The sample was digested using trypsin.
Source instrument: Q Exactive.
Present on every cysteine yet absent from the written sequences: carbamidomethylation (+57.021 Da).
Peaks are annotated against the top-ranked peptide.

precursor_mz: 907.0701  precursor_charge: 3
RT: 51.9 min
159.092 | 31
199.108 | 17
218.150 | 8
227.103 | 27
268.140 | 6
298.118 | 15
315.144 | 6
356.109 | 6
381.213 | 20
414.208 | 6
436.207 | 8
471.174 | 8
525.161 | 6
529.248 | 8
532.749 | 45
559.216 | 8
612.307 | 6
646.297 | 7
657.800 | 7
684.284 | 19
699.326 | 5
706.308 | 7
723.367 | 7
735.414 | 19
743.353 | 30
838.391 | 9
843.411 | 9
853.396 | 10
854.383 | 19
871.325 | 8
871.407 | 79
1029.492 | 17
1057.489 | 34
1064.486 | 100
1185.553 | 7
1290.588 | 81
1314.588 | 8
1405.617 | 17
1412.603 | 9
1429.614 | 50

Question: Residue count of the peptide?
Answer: Residues: 22.

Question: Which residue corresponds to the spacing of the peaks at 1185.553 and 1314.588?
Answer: gap=129.035; residue=glutamate (E); residue mass=129.043

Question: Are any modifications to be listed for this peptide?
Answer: None.

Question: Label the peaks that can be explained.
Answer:
1064.486 y9
1290.588 y11
871.407 b7
1429.614 b11
532.749 y9²⁺
1057.489 b8
159.092 imm W
743.353 b6
227.103 internal EP
381.213 y3
854.383 b7-NH3
684.284 internal PEDENV
199.108 internal PT
1405.617 y12
1029.492 a8
853.396 b7-H2O
838.391 y7
1412.603 b11-NH3
843.411 a7
1314.588 b10
218.150 y2
471.174 internal EDPE
436.207 b7²⁺
559.216 internal WQED
529.248 b8²⁺
706.308 b11-H2O²⁺
1185.553 b9
657.800 b10²⁺
723.367 y6
414.208 b3
315.144 internal QW
268.140 b2-NH3
612.307 b5

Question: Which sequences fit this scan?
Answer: QREPTMQWQEDPEPEDENVYAK
Estimated probability: 99%

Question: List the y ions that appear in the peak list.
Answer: y2, y3, y6, y7, y9, y11 and y12.

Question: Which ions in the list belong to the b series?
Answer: b3, b5, b6, b7, b8, b9, b10 and b11.

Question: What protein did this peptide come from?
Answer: NADH dehydrogenase [ubiquinone] 1 beta subcomplex subunit 11, mitochondrial (Ndufb11, O09111), residues 46 to 67.